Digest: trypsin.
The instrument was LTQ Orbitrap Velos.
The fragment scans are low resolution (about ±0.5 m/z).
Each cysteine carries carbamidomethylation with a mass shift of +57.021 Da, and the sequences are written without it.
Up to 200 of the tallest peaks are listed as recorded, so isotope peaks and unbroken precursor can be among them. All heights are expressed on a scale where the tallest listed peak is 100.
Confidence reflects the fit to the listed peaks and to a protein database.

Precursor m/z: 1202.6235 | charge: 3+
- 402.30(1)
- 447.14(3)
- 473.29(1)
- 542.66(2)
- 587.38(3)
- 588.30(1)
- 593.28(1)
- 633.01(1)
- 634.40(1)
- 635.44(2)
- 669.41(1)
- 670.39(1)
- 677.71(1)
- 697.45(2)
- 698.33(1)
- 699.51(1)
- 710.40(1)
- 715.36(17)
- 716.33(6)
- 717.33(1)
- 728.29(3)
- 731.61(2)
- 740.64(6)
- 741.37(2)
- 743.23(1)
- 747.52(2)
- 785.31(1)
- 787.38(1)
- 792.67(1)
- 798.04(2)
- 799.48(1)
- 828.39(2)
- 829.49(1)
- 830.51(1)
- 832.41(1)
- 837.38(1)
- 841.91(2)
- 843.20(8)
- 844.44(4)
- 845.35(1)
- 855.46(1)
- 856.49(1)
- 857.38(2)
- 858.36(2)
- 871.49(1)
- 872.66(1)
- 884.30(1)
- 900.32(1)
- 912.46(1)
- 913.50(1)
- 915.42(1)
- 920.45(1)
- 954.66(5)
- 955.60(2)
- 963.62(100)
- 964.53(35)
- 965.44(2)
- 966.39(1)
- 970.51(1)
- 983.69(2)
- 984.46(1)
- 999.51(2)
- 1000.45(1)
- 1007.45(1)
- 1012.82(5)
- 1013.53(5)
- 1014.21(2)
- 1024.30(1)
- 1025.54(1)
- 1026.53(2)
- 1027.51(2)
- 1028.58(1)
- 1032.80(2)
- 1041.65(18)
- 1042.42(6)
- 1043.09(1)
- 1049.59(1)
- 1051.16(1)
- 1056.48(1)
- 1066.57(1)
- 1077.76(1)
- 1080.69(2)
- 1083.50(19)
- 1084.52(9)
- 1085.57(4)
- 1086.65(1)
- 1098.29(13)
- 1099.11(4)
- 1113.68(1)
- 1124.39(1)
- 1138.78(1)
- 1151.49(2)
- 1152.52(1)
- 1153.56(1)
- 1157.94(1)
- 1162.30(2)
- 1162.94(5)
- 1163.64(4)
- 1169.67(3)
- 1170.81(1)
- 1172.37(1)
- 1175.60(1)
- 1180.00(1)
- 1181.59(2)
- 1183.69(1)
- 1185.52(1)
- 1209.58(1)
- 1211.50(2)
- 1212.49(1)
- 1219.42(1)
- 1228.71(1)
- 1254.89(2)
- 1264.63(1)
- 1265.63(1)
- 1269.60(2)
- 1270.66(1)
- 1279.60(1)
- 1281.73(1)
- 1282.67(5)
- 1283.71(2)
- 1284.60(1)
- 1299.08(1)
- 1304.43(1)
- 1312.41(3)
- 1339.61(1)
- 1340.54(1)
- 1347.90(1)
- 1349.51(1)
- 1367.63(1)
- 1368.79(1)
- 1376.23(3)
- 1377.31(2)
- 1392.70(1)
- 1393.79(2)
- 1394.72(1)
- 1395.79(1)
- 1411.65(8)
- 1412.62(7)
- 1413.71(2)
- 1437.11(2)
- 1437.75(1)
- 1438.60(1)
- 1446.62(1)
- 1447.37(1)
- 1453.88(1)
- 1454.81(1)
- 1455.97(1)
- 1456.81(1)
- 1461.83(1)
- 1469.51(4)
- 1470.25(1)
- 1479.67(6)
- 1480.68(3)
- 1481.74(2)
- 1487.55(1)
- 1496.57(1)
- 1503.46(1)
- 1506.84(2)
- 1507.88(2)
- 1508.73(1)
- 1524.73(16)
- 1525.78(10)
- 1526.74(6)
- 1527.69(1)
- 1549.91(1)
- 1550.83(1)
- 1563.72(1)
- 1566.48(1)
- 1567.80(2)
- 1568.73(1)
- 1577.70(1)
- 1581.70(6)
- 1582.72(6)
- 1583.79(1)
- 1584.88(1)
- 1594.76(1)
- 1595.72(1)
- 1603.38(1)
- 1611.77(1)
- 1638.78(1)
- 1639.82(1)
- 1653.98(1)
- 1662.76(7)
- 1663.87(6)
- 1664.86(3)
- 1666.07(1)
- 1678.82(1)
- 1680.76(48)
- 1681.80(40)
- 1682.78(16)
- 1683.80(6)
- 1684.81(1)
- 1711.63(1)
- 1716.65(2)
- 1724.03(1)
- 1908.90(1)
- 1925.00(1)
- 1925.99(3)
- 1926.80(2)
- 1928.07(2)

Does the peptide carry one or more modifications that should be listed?
None to report.

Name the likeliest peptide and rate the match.
IIDTLIDAGADALELGVPFSDPLADGPTIQNANLR
Certainty: 99%

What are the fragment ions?
587.38: y5+, 588.30: y5+ isotope, 715.36: y6+, 716.33: y6+ isotope, 798.04: y15++, 828.39: y7+, 829.49: y7+ isotope, 963.62: y18++, 1012.82: y19++, 1026.53: y9+, 1027.51: y9+ isotope, 1041.65: y20++, 1083.50: y10+, 1084.52: y10+ isotope, 1098.29: y21++, 1269.60: y12+, 1270.66: y12+ isotope, 1282.67: b13+, 1283.71: b13+ isotope, 1376.23: y27++, 1411.65: b14+ or y28++, 1437.11: b29-H2O++, 1479.67: y14+, 1480.68: y14+ isotope, 1524.73: b15+, 1581.70: b16+, 1582.72: b16+ isotope, 1662.76: b17-H2O+, 1663.87: b17-H2O+ isotope, 1680.76: b17+, 1681.80: y16+, 1682.78: y16+ isotope, 1925.99: y18+, 1926.80: y18+ isotope

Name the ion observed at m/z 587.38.
You are looking at y5+ at m/z 587.38, which corresponds to the last 5 residues (NANLR), charge 1+.

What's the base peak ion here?
At m/z 963.62: y18++, corresponding to the last 18 residues (PFSDPLADGPTIQNANLR), charge 2+.

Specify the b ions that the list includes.
b13, b15, b16 and b17.